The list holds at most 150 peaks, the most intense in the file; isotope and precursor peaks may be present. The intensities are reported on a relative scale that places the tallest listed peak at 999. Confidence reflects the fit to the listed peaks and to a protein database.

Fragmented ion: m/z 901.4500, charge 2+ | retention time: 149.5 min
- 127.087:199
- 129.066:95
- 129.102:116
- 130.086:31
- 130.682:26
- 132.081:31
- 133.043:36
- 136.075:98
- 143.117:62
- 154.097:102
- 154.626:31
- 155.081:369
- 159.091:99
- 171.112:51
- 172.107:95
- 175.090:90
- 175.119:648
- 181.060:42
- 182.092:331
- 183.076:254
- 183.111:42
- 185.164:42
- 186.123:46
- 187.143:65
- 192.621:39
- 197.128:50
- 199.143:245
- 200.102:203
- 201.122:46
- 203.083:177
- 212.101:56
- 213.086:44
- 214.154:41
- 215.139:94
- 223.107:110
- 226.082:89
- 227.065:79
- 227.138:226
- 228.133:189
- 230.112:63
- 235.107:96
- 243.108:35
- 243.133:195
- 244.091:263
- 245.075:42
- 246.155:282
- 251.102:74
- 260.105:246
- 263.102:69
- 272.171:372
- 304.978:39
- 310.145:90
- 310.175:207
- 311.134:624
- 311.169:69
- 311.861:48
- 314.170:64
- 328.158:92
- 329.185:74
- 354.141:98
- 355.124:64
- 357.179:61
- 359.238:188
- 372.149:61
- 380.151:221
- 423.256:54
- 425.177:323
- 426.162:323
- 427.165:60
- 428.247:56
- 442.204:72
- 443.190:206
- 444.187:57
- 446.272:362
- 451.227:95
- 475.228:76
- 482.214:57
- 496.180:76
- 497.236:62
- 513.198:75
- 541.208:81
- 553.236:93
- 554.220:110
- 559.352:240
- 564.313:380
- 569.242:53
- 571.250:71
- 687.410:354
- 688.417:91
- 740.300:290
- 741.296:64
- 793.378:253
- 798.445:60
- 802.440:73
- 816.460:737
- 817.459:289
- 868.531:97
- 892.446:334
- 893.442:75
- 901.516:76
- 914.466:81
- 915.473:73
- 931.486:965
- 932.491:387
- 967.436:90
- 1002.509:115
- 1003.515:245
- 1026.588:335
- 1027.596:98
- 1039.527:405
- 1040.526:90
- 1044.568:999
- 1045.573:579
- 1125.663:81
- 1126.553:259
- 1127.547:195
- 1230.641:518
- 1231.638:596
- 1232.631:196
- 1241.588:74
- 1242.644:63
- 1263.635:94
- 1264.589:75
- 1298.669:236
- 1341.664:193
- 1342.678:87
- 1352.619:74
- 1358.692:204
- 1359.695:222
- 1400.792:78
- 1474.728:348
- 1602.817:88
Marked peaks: 159.091 is imm(W), 172.107 is a2, 175.119 is y1, 182.092 is b2-H2O, 183.076 is b2-NH3, 183.111 is internal-LS-H2O, 200.102 is b2, 201.122 is internal-LS, 227.065 is internal-DE-H2O, 244.091 is internal-QD, 245.075 is internal-DE, 246.155 is y2, 310.145 is b3-H2O, 311.134 is b3-NH3, 328.158 is b3, 359.238 is y3, 372.149 is internal-QDQ, 425.177 is b4-H2O, 426.162 is b4-NH3, 427.165 is b4-NH3 iso1, 443.190 is b4, 446.272 is y4, 553.236 is b5-H2O, 554.220 is b5-NH3, 559.352 is y5, 571.250 is b5, 687.410 is y6, 688.417 is y6 iso1, 740.300 is b6-NH3, 741.296 is b6-NH3 iso1, 798.445 is y7-H2O, 816.460 is y7, 817.459 is y7 iso1, 892.446 is parent-NH3^2, 914.466 is y8-NH3, 915.473 is y8-NH3 iso1, 931.486 is y8, 932.491 is y8 iso1, 967.436 is b8-H2O, 1044.568 is y9, 1045.573 is y9 iso1, 1230.641 is y10, 1231.638 is y10 iso1, 1232.631 is y10 iso2, 1341.664 is y11-NH3, 1342.678 is y11-NH3 iso1, 1358.692 is y11, 1359.695 is y11 iso1
Peptide call: QAQDQWLDEQLSIAR via the M+1 peak (prob. 90%)
Modified residues: none | Matched intensity: 57% | Backbone bonds with an ion: 13 of 14

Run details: The sample originates from Homo sapiens. Sample conditions: material: colon mucosa biopsy (sigmoid); clinical group: healthy control; method: nanoLC C18, Q Exactive Plus, positive DDA, label-free. The digest was prepared with trypsin. Fragmented using HCD.